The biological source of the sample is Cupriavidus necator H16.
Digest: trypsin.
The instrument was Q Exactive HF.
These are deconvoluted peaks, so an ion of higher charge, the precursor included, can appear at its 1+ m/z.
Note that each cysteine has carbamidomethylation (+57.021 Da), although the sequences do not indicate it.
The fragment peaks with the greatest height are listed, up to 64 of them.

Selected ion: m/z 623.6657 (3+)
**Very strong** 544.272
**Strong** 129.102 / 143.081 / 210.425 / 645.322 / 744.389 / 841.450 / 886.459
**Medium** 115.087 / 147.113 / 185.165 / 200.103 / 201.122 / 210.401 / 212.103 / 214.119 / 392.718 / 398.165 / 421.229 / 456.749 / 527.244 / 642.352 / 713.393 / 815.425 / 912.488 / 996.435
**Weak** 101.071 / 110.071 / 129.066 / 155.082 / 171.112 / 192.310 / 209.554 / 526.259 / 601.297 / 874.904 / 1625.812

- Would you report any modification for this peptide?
  Modifications to report: none.

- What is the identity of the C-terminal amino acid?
  It is lysine (K).

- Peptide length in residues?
  Length: 22 residues.

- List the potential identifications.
  KAAAGTAAAAGAAAAVTPNGEK, probability 99%

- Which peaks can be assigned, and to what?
  y1: 147.113
y5: 544.272
y6: 645.322
y7: 744.389
y8: 815.425
y9: 886.459
b8: 642.352
b9: 713.393
b10 2+: 392.718
b11: 841.450
b11 2+: 421.229
b12: 912.488
b12 2+: 456.749
y1-H2O: 129.102
y5-H2O: 526.259
y5-NH3: 527.244
int. AG-CO: 101.071
int. AA-CO: 115.087
int. AG: 129.066
int. AA: 143.081
int. AV: 171.112
int. AAG: 200.103
int. VT: 201.122
int. PN: 212.103
int. AAA: 214.119
int. PNGE: 398.165

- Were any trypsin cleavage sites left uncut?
  Yes; the enzyme missed 1, after K1.

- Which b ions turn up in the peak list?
  b8, b9, b10, b11 and b12.